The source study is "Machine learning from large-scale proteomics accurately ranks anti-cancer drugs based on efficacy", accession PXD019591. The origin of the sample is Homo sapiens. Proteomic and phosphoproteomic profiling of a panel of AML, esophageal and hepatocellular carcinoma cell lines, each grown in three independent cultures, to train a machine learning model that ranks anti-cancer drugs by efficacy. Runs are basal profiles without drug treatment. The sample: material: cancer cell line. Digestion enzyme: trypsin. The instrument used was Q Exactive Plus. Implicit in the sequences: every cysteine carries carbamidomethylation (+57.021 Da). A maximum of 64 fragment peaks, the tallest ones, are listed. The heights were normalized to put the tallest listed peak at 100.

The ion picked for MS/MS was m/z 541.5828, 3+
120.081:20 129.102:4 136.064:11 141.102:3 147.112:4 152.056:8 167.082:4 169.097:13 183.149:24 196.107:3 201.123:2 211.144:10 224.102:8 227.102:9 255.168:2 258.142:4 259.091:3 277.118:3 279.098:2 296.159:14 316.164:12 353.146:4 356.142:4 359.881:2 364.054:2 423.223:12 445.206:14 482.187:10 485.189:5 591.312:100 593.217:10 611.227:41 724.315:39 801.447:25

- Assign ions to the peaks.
  147.112 [y1 +K], 423.223 [y3 +FE], 591.312 [y5 +PA], 296.159 [y5²⁺], 801.447 [y7 +PL], 129.102 [y1-H2O], 258.142 [y2-H2O], 224.102 [b3-H3PO4], 353.146 [b4-H3PO4], 482.187 [b5-H3PO4], 611.227 [b6-H3PO4], 724.315 [b7-H3PO4], 141.102 [int PA-CO], 169.097 [int PA], 183.149 [int LP-CO], 211.144 [int LP], 227.102 [int PE], 259.091 [int EE], 277.118 [int FE], 316.164 [int PAF], 356.142 [int PEE], 445.206 [int PAFE], 485.189 [int PEEE], 120.081 [immonium F]

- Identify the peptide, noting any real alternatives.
  1) GS[Phospho]PEEELPLPAFEK [0.99]

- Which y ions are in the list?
  y1, y3, y5 and y7.